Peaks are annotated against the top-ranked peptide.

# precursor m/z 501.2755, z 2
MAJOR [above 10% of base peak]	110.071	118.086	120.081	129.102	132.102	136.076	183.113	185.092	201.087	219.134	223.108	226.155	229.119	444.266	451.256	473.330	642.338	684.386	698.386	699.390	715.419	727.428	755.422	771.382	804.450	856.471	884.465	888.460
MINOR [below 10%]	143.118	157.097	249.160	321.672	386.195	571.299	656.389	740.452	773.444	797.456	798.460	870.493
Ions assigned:
| m/z | ion |
|---|---|
| 755.422 | b7 |
| 884.465 | b8 |
| 229.119 | y2-H2O |
| 727.428 | a7 |
| 642.338 | int(PRGPYA) |
| 136.076 | imm. Y |
| 888.460 | y8 |
| 684.386 | b6 |
| 118.086 | y1 |
| 856.471 | a8 |
| 656.389 | a6 |
| 571.299 | int(PRGPY) |
Call: IPRGPYAEV
Reliability: firm
Modified residues: none
Molecular formula: C46H72N12O13
Monoisotopic mass: 1000.5342 Da
Precursor error: +2.3 ppm
Explained intensity: 40%
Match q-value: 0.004
Source protein: Neuron navigator 1 (NAV1, Q8NEY1)
Protein positions: 174-182
Observed mass: 1000.536 Da
Order not fixed by the main ion series: P2-Y6

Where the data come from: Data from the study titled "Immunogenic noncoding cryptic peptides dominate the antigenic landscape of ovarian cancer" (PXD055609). Sample from Homo sapiens. No protease step here; the peptides were measured undigested. Mass spectrometer: Orbitrap Eclipse. Fragmentation method: HCD.